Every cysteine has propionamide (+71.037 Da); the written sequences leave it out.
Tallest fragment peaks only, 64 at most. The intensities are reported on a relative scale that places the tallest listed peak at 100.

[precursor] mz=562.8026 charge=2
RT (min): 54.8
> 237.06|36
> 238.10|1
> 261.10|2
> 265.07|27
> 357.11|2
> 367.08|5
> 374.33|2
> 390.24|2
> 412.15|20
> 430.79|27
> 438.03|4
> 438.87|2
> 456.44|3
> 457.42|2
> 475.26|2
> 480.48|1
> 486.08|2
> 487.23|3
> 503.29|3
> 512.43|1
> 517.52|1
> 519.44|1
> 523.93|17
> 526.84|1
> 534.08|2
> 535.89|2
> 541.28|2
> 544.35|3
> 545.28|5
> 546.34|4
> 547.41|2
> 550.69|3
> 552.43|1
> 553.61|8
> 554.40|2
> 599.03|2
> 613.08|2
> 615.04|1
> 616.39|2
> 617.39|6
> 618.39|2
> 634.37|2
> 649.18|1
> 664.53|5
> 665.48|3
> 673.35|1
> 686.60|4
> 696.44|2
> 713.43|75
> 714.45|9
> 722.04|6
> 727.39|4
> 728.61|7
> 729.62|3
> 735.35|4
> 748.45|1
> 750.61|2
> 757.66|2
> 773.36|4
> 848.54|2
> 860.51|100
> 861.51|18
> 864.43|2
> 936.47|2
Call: TYFPLLENK [0.99]
PTMs: none
Precursor mass error: -0.6 ppm
Matched intensity: 68%
Order not shown by the fragments: T1-Y2, P4-L5, N8-K9
Peak identities:
> 237.06|36 = a2
> 238.10|1 = none
> 261.10|2 = none
> 265.07|27 = b2
> 357.11|2 = none
> 367.08|5 = none
> 374.33|2 = none
> 390.24|2 = y3
> 412.15|20 = b3
> 430.79|27 = y7++
> 438.03|4 = none
> 438.87|2 = none
> 456.44|3 = none
> 457.42|2 = none
> 475.26|2 = none
> 480.48|1 = none
> 486.08|2 = none
> 487.23|3 = none
> 503.29|3 = y4
> 512.43|1 = none
> 517.52|1 = none
> 519.44|1 = none
> 523.93|17 = none
> 526.84|1 = none
> 534.08|2 = none
> 535.89|2 = none
> 541.28|2 = none
> 544.35|3 = none
> 545.28|5 = none
> 546.34|4 = none
> 547.41|2 = none
> 550.69|3 = none
> 552.43|1 = none
> 553.61|8 = none
> 554.40|2 = none
> 599.03|2 = none
> 613.08|2 = none
> 615.04|1 = none
> 616.39|2 = none
> 617.39|6 = none
> 618.39|2 = none
> 634.37|2 = none
> 649.18|1 = none
> 664.53|5 = none
> 665.48|3 = none
> 673.35|1 = none
> 686.60|4 = none
> 696.44|2 = none
> 713.43|75 = y6
> 714.45|9 = y6 iso1
> 722.04|6 = none
> 727.39|4 = none
> 728.61|7 = none
> 729.62|3 = none
> 735.35|4 = b6
> 748.45|1 = none
> 750.61|2 = none
> 757.66|2 = none
> 773.36|4 = none
> 848.54|2 = none
> 860.51|100 = y7
> 861.51|18 = y7 iso1
> 864.43|2 = b7
> 936.47|2 = none

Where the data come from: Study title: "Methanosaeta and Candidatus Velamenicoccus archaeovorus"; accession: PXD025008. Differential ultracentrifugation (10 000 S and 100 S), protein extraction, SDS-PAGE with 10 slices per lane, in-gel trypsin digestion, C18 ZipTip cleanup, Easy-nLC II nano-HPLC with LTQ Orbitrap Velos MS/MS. Protein digestion was performed with trypsin. Which instrument and fragmentation? LTQ Orbitrap Velos and CID. Fragment m/z values are accurate only to about 0.5.